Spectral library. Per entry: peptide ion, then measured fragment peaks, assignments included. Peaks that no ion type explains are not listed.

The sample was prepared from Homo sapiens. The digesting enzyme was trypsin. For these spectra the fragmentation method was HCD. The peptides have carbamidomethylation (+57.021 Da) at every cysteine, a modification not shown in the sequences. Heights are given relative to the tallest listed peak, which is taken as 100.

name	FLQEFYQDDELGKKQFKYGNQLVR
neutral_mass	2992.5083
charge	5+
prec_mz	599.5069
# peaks
120.081 87 = imm. F
136.075 100 = imm. Y
175.118 11 = y1
233.164 38 = a2
261.159 13 = b2
274.186 5 = y2
342.092 5 = internal-DDE-H2O
360.102 10 = internal-DDE
387.165 5 = internal-QEF-H2O
387.270 6 = y3
389.217 12 = b3
405.174 10 = internal-QEF
518.259 18 = b4
560.330 10 = y14+++
618.333 5 = y10-NH3++
641.683 8 = y16+++
665.324 21 = b5
686.393 30 = y6
690.885 10 = y11++
783.451 11 = y13++
783.948 13 = y13++ M+1
839.985 7 = y14++
849.456 40 = y7
977.559 6 = y8
1124.611 7 = y9
Certainty: 99%